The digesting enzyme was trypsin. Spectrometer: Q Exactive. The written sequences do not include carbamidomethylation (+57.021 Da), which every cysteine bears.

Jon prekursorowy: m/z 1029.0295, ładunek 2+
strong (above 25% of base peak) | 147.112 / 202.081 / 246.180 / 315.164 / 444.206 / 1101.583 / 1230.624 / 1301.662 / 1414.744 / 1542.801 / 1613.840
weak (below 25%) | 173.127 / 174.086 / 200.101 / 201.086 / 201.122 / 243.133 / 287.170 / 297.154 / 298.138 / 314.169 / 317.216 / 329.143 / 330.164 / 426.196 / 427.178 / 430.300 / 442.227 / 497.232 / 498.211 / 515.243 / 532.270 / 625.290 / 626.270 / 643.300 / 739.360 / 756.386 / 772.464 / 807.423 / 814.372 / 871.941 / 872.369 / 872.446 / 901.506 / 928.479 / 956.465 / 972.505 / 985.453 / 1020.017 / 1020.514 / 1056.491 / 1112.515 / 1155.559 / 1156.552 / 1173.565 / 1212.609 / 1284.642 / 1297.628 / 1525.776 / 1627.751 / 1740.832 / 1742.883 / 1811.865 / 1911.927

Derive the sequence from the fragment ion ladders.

Converting the precursor at m/z 1029.0295 (2+) to neutral mass gives 2056.044 Da.

y series, C-terminal end first, starting from the mass of water plus a proton (19.018):
y1 147.112: +128.094 = K
y2 246.180: +99.068 = V
y3 317.216: +71.036 = A
y4 430.300: +113.084 = L/I
y? 772.464: +342.164 = a gap that fits R + W (order open)
y? 901.506: +129.042 = E
y? 1101.583: +200.077 = a gap that fits A + E (order open)
y? 1230.624: +129.041 = E
y? 1301.662: +71.038 = A
y? 1414.744: +113.082 = L/I
y? 1542.801: +128.057 = Q
y? 1613.840: +71.039 = A
y? 1742.883: +129.043 = E
Difference between MH+ and the last y ion: 314.17 = a gap that fits K + W (order open)

We read the b series from the N-terminus, starting from a proton (1.007):
b2 202.081: +201.074 = a gap that fits N + S (order open)
b3 315.164: +113.083 = L/I
b4 444.206: +129.042 = E
b5 515.243: +71.037 = A
b6 643.300: +128.057 = Q
b7 756.386: +113.086 = L/I
b9 956.465: +200.079 = a gap that fits A + E (order open)
b11 1156.552: +200.087 = a gap that fits A + E (order open)
b? 1627.751: +471.199 = residues not identified by this step
b? 1740.832: +113.081 = L/I
b? 1811.865: +71.033 = A
Delta mass, final b ion to full peptide (MH+ minus water): 227.18 = a gap that fits K + V (order open)

So far the sequence reads <gap 201.074>LEAQLAE<gap 200.087>E<gap 342.164>LAVK, with masses in place of the unread parts. Mass does not tell L from I, so L stands for either.

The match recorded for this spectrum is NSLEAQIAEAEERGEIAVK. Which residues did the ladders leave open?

Gap 201.074 -> NS (201.075)
Gap 200.087 -> AE (200.080)
Gap 342.164 -> RGE (342.165)
Its calculated mass is 2056.044 Da, and the precursor gives 2056.044.

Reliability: 0.99
Matched peaks: 1301.662 y12 | 1414.744 y13 | 444.206 b4 | 315.164 b3 | 1230.624 y11 | 202.081 b2 | 1613.840 y15 | 1101.583 y10 | 1542.801 y14 | 147.112 y1 | 246.180 y2 | 515.243 b5 | 1020.514 precursor-NH3²⁺ | 317.216 y3 | 643.300 b6 | 297.154 b3-H2O | 1742.883 y16 | 430.300 y4 | 1627.751 b15 | 807.423 y15²⁺ | 756.386 b7 | 901.506 y8 | 314.169 int LEA | 1811.865 b17 | 1020.017 precursor-H2O²⁺ | 497.232 b5-H2O | 243.133 int LE | 772.464 y7 | 1525.776 y14-NH3 | 287.170 a3 | 426.196 b4-H2O | 1740.832 b16 | 872.446 y16²⁺ M+1 | 1284.642 y12-NH3 | 330.164 int SLE | 626.270 b6-NH3 | 814.372 b15²⁺ | 928.479 y17²⁺ | 174.086 a2 | 625.290 b6-H2O | 498.211 b5-NH3 | 1156.552 b11 | 298.138 b3-NH3 | 442.227 int LEAQ | 173.127 int SL-CO | 427.178 b4-NH3 | 201.122 int SL | 739.360 b7-NH3 | 200.101 int AQ | 329.143 int EAQ | 1212.609 y11-H2O | 871.941 y16²⁺ | 201.086 int EA | 956.465 b9